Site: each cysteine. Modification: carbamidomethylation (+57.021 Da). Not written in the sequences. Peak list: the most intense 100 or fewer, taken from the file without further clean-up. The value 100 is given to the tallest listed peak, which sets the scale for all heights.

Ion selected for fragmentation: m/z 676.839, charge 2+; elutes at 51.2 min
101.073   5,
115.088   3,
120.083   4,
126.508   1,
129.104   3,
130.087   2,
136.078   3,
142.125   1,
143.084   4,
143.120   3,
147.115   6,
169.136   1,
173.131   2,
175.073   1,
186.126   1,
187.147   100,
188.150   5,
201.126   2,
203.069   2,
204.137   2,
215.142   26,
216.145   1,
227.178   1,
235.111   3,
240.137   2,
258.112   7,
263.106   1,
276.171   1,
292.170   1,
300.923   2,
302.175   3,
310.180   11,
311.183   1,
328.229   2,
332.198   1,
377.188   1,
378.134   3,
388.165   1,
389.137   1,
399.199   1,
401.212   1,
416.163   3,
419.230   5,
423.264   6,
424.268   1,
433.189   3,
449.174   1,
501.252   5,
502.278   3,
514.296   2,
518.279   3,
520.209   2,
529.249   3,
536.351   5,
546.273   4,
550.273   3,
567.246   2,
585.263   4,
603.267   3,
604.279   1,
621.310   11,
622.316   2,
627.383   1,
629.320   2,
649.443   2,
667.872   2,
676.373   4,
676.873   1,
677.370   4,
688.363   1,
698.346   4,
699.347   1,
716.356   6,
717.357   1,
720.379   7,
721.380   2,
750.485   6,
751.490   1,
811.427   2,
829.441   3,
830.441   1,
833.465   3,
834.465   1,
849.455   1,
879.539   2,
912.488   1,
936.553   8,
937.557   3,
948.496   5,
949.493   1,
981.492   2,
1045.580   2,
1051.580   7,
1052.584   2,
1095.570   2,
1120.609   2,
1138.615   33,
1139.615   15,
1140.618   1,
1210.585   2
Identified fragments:
147.115  y1 +K
204.137  y2 +G
332.198  y3 +Q
419.230  y4 +S
550.273  y5 +M
621.310  y6 +A
720.379  y7 +V
833.465  y8 +L
948.496  y9 +D
1095.570  y10 +F
1210.585  y11 +D
143.084  b2 +AA
258.112  b3 +D
520.209  b5 +FD
129.104  y1-H2O
130.087  y1-NH3
186.126  y2-H2O
604.279  y6-NH3
115.088  a2
101.073  Imm-Q
120.083  Imm-F
622.316  y6 iso1
721.380  y7 iso1
834.465  y8 iso1
949.493  y9 iso1
Peptide: AADFDLVAMSQGK
Match probability: 99%
Mods: none
Monoisotopic mass: 1351.6442 Da
Share of listed intensity explained: 19%
Cleavages seen: 11 of 12
Protein match: DNA polymerase III PolC-type (polC, A0AAW9JNV0)
Neutral mass: 1351.663 Da
Another precursor seems to contribute: TLSDGETLLIYK (2+, m/z 676.88): b2 215.142, b3 302.175, y2 310.180, y3 423.264, y4 536.351, b6 603.267, y6 750.485, y8 936.553, y9 1051.580, y10 1138.615

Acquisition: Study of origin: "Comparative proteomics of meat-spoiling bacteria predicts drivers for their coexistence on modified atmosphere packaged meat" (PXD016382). Recorded for this sample: material: bacterial cells; medium: meat simulation medium; time: exponential growth phase. Digestion protease: trypsin. Instrument: Q Exactive HF-X; fragmentation: HCD.